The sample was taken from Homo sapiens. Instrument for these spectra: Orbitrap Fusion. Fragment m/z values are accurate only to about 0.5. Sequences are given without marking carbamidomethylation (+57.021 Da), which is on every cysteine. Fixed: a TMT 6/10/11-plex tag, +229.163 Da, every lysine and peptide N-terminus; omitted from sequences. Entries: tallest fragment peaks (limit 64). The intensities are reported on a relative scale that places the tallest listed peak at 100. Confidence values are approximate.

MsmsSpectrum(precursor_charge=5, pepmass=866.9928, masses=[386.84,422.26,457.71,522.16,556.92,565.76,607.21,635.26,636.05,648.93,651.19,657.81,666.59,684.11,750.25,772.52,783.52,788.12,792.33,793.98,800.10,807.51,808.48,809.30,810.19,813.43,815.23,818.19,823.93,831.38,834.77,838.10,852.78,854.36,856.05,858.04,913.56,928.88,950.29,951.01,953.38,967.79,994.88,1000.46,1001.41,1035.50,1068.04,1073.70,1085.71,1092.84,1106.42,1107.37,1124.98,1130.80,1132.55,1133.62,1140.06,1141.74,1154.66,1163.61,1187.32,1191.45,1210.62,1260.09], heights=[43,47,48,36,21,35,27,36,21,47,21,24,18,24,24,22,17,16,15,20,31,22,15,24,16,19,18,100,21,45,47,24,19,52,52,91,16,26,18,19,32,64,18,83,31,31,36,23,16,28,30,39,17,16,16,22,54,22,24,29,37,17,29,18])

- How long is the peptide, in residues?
  Length: 32 residues.

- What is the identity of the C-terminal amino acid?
  Arginine, R.

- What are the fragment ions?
  386.84 -> b4 2+, 422.26 -> b5 2+, 457.71 -> b6 2+, 522.16 -> b2, 565.76 -> b8 2+, 635.26 -> b3, 651.19 -> b16 3+, 684.11 -> b17 3+, 772.52 -> b4, 838.10 -> y6, 856.05 -> y11 2+, 858.04 -> b14 2+, 913.56 -> y12 2+, 950.29 -> y7-NH3, 1000.46 -> y22 3+, 1068.04 -> y24 3+, 1106.42 -> y25 3+, 1140.06 -> y26 3+, 1163.61 -> y27 3+, 1187.32 -> y28 3+, 1191.45 -> y16 2+, 1210.62 -> y17-H3PO4 2+

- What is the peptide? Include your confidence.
  YELHAATDTTPSVVVHVCES[Phospho]DQEKEEEEEM[Oxidation]ER - very likely

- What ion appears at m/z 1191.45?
  The annotation at m/z 1191.45 is y16 2+, which stands for the last 16 residues (VCESDQEKEEEEEMER), charge 2+.

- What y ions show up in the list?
  y6, y11, y12, y16, y22, y24, y25, y26, y27 and y28.

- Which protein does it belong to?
  Calcipressin-1 (RCAN1, P53805), residues 199 to 230.

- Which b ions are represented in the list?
  b2, b3, b4, b5, b6, b8, b14, b16 and b17.